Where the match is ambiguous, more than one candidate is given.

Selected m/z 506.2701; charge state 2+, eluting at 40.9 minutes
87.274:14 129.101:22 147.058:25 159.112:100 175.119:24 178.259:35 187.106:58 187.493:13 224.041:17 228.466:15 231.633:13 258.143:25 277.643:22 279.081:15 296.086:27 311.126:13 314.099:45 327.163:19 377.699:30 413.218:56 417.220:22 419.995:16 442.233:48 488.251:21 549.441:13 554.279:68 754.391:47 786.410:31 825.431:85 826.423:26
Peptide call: SVASIHNQR
Probability correct: 98%
PTMs: none
Formula: C41H70N16O14
Monoisotopic mass: 1010.5257 Da
Matched intensity: 58%
Bond coverage: 5 of 8
Termini: one end was not made by the enzyme
Interpreted peaks:
a_2 159.112
y_1 175.119
b_2 187.106
b_3 258.143
y_4++ 277.643
b_4-H2O 327.163
y_6++ 377.699
y_7++ 413.218
y_3 417.220
y_4 554.279
y_6 754.391
y_7 825.431

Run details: The sample: organism: Saccharomyces cerevisiae. Protein digestion was performed with trypsin. These are HCD spectra.